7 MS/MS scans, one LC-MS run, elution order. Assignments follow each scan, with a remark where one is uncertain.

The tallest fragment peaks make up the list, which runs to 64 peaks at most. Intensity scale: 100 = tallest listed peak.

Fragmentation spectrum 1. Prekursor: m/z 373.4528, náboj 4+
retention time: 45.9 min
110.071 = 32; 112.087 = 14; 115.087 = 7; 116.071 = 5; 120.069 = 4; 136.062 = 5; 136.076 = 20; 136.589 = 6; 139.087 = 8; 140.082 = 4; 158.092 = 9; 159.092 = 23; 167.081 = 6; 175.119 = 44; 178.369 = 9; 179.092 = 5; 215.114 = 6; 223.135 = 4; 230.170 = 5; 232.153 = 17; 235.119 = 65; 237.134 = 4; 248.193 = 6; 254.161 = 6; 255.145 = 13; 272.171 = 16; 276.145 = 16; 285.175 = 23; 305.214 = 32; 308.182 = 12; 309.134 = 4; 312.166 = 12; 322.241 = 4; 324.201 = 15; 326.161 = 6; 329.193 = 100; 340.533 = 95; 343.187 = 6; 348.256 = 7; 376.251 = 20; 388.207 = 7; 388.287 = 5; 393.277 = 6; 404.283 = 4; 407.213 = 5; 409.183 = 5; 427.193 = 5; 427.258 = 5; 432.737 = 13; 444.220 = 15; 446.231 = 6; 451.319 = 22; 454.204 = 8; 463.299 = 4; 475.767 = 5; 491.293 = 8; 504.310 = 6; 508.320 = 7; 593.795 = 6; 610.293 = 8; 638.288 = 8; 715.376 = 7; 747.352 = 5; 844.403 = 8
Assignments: 175.119 y1 +R; 272.171 y2 +P; 136.589 y2++; 329.193 y3 +G; 444.220 y4 +D; 610.293 y6 +S(-18.01)P; 747.352 y7 +H; 844.403 y8 +P; 491.293 b1 +(+304.21)-W; 324.201 b2++ +R; 475.767 b5++ +PHS(-18.01); 388.207 b7+++ +PD; 407.213 b8+++ +G; 158.092 y1-NH3; 254.161 y2-H2O; 255.145 y2-NH3; 312.166 y3-NH3; 427.193 y4-NH3; 463.299 a1; 139.087 int(S(-18.01)P-CO); 167.081 int(S(-18.01)P); 235.119 int(PH); 110.071 immonium H; 112.087 immonium R-NH3; 159.092 immonium W; 305.214 intact tag
Sequences that fit:
  (+304.21)-WRPHS(-18.01)PDGPR (very likely, 90%)
Molecular formula: C61[13C]7H100N20[15N]2O16
Matched intensity: 54%
Residues whose order the peaks leave open: none

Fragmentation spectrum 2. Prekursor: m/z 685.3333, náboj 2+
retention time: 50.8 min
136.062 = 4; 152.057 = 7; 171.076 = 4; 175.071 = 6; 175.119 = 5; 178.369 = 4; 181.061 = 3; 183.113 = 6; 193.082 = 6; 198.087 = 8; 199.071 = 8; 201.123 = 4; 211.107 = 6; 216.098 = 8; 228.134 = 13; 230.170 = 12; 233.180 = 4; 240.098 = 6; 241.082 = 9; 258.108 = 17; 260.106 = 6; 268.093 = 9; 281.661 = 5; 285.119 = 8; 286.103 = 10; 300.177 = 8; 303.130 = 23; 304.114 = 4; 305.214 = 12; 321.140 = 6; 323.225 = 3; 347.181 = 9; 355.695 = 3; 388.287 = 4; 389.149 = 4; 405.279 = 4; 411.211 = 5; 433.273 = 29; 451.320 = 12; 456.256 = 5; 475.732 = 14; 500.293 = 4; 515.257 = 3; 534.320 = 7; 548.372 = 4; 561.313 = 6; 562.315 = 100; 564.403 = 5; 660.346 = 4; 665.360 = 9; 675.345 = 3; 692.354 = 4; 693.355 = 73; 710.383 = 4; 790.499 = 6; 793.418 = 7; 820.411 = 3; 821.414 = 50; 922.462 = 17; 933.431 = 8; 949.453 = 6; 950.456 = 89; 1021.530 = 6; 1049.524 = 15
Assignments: 193.082 y2 +SS; 321.140 y3 +Q; 433.273 b1 +(+304.21)-Q; 562.315 b2 +E; 693.355 b3 +M; 821.414 b4 +Q; 950.456 b5 +E; 1049.524 b6 +V; 175.071 y2-H2O; 303.130 y3-H2O; 304.114 y3-NH3; 675.345 b3-H2O; 933.431 b5-NH3; 405.279 a1; 534.320 a2; 665.360 a3; 793.418 a4; 922.462 a5; 1021.530 a6; 198.087 int(QS-H2O); 216.098 int(QS); 228.134 int(VQ); 240.098 int(QE-H2O); 258.108 int(QE); 260.106 int(MQ); 389.149 int(EMQ); 305.214 intact tag
Sequences that fit:
  (+304.21)-QEMQEVQSS (near certain, 99%)
Molecular formula: C49[13C]7H93N13[15N]2O22S
Matched intensity: 71%
Termini: one end was not made by the enzyme
Residues whose order the peaks leave open: none

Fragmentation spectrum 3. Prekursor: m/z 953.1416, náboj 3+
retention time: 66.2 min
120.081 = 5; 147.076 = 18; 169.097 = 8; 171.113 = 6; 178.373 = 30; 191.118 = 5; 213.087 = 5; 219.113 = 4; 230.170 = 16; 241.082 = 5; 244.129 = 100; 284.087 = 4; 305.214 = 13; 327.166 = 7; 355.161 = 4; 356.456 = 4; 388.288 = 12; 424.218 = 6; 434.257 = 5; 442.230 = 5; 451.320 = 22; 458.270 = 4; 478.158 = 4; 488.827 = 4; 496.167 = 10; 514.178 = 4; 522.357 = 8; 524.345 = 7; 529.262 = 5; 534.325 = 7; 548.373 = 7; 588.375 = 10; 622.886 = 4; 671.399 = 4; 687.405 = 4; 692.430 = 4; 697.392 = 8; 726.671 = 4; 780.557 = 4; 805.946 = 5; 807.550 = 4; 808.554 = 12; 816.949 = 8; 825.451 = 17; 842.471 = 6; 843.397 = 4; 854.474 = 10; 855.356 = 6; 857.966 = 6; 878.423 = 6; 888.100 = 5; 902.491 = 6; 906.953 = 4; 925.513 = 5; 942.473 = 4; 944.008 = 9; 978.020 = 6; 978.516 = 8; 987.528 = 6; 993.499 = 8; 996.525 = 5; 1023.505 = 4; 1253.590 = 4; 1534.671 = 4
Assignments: 147.076 y1 +Q; 244.129 y2 +P; 442.230 y4 +PT; 529.262 y5 +S; 808.554 b2 +(+304.21)-AK(+304.21); 488.827 b4++ +PA; 524.345 b5++ +A; 588.375 b6++ +Q; 327.166 y3-H2O; 424.218 y4-H2O; 622.886 b7-H3PO4++; 687.405 b8-H3PO4++; 906.953 b11-H2O++; 902.491 b12-H3PO4++; 942.473 b12-H2O++; 993.499 b13-NH3++; 996.525 b14-H3PO4++; 780.557 a2; 305.214 intact tag
Sequences that fit:
  (+304.21)-AK(+304.21)PAAQS(+79.97)EEETATSPAASPTPQ (likely, 70%)
  (+304.21)-AK(+304.21)PAAQSEEET(+79.97)ATSPAASPTPQ (long shot, 15%)
  (+304.21)-AK(+304.21)PAAQSEEETATS(+79.97)PAASPTPQ (long shot, 15%)

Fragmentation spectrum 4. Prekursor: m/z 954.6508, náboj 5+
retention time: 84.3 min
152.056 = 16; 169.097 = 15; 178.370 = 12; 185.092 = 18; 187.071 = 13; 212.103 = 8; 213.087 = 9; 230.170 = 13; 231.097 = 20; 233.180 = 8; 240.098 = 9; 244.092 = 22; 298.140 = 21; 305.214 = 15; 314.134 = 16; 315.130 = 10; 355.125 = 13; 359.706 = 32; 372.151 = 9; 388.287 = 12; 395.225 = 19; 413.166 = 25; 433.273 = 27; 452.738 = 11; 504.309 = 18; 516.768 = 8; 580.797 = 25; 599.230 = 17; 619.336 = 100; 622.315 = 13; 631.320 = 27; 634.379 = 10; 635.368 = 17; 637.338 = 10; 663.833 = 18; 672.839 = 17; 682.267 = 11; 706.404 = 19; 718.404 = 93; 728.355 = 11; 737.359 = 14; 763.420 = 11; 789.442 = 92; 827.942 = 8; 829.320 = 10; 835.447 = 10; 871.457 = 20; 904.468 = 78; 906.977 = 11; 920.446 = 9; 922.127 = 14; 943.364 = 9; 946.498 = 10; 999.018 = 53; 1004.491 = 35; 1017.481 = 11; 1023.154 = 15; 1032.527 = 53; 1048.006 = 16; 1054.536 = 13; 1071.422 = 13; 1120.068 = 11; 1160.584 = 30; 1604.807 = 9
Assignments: 920.446 y10++; 1004.491 y12++ +PA; 1048.006 y13++ +S; 433.273 b1 +(+304.21)-Q; 504.309 b2 +A; 619.336 b3 +D; 718.404 b4 +V; 789.442 b5 +A; 904.468 b6 +D; 1032.527 b7 +Q; 1160.584 b8 +Q; 1604.807 b12; 635.368 y3-H3PO4; 706.404 y4-H3PO4; 835.447 y5-H3PO4; 634.379 y6-H3PO4++; 763.420 y8-H3PO4++; 827.942 y9-H3PO4++; 871.457 y10-H3PO4++; 906.977 y11-H3PO4++; 999.018 y13-H3PO4++; 1120.068 y15-H3PO4++; 169.097 int(PA); 185.092 int(SP); 187.071 int(AD); 213.087 int(TE-H2O); 231.097 int(TE); 244.092 int(DQ); 298.140 int(PAE); 315.130 int(ADQ); 372.151 int(DQQ); 413.166 int(PAEN(+0.98)); 599.230 int(PAEN(+0.98)GE); 305.214 intact tag
Sequences that fit:
  (+304.21)-QADVADQQTTELPAEN(+0.98)GETENQSPASEEEK(+304.21)EAK(+304.21)S(+79.97)D (likely, 80%)
  (+304.21)-QADVADQQTTELPAENGETENQSPASEEEK(+304.21)EAK(+304.21)S(+79.97)D via the M+1 peak (long shot, 5%)

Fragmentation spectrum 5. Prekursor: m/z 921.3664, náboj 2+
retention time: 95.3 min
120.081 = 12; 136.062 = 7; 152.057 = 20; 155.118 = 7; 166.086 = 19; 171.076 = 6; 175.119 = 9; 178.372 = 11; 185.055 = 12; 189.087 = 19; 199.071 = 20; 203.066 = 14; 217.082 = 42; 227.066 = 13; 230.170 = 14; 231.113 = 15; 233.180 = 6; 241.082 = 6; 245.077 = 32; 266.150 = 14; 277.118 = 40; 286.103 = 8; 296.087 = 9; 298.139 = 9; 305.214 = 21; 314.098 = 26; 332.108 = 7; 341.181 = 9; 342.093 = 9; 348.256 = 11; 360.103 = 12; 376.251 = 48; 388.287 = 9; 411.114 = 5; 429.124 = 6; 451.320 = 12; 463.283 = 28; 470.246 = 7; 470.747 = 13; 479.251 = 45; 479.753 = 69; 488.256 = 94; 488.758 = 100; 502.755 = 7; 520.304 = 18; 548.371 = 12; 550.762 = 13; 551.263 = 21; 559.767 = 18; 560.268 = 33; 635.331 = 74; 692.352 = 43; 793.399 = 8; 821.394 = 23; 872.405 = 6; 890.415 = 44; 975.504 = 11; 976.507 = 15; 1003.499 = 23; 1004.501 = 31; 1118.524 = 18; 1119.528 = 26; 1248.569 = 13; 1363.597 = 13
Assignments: 166.086 y1 +F; 376.251 b1 +(+304.21)-A; 463.283 b2 +S; 520.304 b3 +G; 635.331 b4 +D; 692.352 b5 +G; 821.394 b6 +E; 277.118 y2-H2O; 890.415 b7-H3PO4; 1003.499 b8-H3PO4; 1118.524 b9-H3PO4; 348.256 a1; 793.399 a6; 314.098 int(EDS-H2O); 332.108 int(EDS); 342.093 int(DED-H2O); 360.103 int(DED); 120.081 immonium F; 305.214 intact tag
Sequences that fit:
  (+304.21)-ASGDGES(+79.97)LDEDSEF (near certain, 99%)
Molecular formula: C66[13C]7H110N15[15N]2O36P
Matched intensity: 35%
Termini: one end was not made by the enzyme
Residues whose order the peaks leave open: S7-E13

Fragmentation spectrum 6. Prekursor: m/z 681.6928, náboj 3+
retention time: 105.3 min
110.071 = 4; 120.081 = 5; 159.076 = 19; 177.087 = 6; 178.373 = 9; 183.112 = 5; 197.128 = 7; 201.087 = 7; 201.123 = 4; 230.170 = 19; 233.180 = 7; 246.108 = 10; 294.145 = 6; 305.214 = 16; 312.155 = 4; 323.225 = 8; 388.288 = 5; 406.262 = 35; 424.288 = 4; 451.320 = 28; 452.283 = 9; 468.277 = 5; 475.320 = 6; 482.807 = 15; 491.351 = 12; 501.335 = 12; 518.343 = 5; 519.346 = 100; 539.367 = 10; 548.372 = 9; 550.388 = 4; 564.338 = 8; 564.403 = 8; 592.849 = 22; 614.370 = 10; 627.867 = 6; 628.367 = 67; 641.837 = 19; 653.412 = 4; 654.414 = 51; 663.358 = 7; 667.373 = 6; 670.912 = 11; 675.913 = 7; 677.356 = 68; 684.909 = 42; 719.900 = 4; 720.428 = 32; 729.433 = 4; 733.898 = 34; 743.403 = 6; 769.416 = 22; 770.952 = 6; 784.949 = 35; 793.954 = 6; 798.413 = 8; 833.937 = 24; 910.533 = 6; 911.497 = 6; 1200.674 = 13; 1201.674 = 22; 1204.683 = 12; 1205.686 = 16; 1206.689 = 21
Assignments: 177.087 y2 +AS; 641.837 b6++; 677.356 b7++ +A; 733.898 b8++ +L; 769.416 b9++ +A; 833.937 b10++ +E; 159.076 y2-H2O; 246.108 y3-H2O; 482.807 b4-H3PO4++; 564.338 b5-H3PO4++; 592.849 b6-H3PO4++; 628.367 b7-H3PO4++; 684.909 b8-H3PO4++; 720.428 b9-H3PO4++; 784.949 b10-H3PO4++; 183.112 int(IS-H2O); 201.087 int(AE); 201.123 int(IS); 305.214 intact tag
Sequences that fit:
  (+304.21)-K(+304.21)TGS(+79.97)YGALAEISAS (very likely, 85%)
  (+304.21)-K(+304.21)T(+79.97)GSYGALAEISAS (long shot, 15%)
Molecular formula: C74[13C]14H146N17[15N]4O31P
Matched intensity: 45%
Termini: one end was not made by the enzyme
Residues whose order the peaks leave open: K1-G6, I11-S12, A13-S14

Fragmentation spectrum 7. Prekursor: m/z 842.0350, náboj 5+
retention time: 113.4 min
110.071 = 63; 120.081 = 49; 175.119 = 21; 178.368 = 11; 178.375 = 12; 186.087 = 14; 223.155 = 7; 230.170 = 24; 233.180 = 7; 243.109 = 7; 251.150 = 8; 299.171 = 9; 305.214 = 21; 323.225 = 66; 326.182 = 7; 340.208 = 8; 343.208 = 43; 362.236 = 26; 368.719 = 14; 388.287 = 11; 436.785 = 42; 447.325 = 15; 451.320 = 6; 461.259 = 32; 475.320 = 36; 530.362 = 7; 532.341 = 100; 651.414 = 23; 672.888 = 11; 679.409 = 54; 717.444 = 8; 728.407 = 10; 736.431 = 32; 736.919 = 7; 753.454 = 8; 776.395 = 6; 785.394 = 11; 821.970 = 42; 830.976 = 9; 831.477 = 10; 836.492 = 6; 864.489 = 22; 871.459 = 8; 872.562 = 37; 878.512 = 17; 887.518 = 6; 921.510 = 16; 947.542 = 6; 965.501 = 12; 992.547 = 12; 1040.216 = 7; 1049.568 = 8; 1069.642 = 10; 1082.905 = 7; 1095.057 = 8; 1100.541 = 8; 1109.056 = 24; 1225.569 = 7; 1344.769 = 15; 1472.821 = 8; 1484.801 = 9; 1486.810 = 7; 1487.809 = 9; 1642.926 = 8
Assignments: 175.119 y1 +R; 871.459 y8++; 475.320 b2 +(+304.21)-LG; 717.444 b4 +LE; 1472.821 b10; 736.919 b10++; 1642.926 b12 +IG; 821.970 b12++; 728.407 b10-NH3++; 447.325 a2; 120.081 immonium F; 305.214 intact tag
Sequences that fit:
  (+304.21)-LGLEDLERIEIGPEPT(+79.97)LFGK(+304.21)PK(+304.21)FS(+79.97)C(+57.02)MR via the M+1 peak (long shot, 30%)

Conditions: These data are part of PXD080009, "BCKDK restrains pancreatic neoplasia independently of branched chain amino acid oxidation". The sample analysed here came from Mus musculus. Sample details: material: pancreas tissue; extract: phosphopeptide enrichment (Fe-NTA). Cleaved with trypsin. Note that the data were acquired on Orbitrap Fusion Lumos with HCD fragmentation.